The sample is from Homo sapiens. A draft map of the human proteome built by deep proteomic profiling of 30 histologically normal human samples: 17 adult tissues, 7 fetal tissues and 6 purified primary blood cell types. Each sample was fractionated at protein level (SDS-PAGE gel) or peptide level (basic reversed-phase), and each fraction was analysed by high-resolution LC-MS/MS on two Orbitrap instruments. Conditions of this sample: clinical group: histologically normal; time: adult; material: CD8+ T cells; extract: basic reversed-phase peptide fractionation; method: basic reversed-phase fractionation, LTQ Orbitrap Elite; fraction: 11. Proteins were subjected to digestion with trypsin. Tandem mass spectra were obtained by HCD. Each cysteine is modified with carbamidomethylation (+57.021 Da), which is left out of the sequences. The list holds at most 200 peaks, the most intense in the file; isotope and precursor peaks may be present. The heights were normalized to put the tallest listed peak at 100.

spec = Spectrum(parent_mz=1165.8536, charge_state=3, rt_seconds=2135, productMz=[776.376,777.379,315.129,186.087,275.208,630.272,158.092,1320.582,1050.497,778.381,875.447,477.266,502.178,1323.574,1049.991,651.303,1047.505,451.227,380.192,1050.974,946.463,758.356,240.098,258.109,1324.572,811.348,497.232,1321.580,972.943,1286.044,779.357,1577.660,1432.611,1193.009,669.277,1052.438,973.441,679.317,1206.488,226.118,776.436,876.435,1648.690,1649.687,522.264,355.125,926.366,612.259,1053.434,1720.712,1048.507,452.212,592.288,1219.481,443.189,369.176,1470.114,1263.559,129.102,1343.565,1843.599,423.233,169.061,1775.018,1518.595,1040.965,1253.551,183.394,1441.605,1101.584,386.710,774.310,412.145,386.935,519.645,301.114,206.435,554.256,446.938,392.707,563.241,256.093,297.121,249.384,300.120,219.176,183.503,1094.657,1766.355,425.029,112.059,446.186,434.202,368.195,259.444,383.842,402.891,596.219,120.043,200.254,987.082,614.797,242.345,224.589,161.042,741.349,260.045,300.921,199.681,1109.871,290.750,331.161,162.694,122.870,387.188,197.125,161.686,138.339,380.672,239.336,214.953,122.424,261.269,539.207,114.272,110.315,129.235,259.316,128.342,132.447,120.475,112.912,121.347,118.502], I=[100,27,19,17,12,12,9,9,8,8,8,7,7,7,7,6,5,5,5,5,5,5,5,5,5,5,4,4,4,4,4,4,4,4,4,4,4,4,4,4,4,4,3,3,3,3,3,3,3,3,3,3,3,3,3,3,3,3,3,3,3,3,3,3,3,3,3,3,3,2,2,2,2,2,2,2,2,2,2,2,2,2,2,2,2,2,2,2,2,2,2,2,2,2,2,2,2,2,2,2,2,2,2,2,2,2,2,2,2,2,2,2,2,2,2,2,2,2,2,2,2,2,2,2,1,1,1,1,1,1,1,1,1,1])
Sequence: NAEQN(deam)GPVDGQGDNPGPQAAEQGTDTAVPSDSDKK
ID confidence: 80%
Could also be: anything else, probability 20%
Interpreted peaks:
y1-18: 129.102
a2: 158.092
b2-17: 169.061
b2: 186.087
int(PQ): 226.118
int(EQ-18): 240.098
int(EQ): 258.109
y2: 275.208
b3-18: 297.121
int(PSD): 300.120
int(QN(deam)G): 301.114
b3: 315.129
y6-18(2+): 331.161
int(PQAA): 368.195
int(N(deam)GPV): 369.176
int(PGPQ): 380.192
int(DTAV): 387.188
b4: 443.189
int(DSDK): 446.186
int(PGPQA): 451.227
y4: 477.266
int(PVDGQ): 497.232
int(PSDSD): 502.178
int(PGPQAA): 522.264
int(PVDGQG): 554.256
y5: 592.288
int(PSDSDK): 630.272
y6: 679.317
y7-18: 758.356
y7: 776.376
y7 M+1: 777.379
y7 M+2: 778.381
b8: 811.348
y8: 875.447
b9: 926.366
y9: 946.463
y19(2+): 972.943
y19(2+) M+1: 973.441
y21(2+): 1049.991
y21(2+) M+1: 1050.497
b17: 1648.690
b17 M+1: 1649.687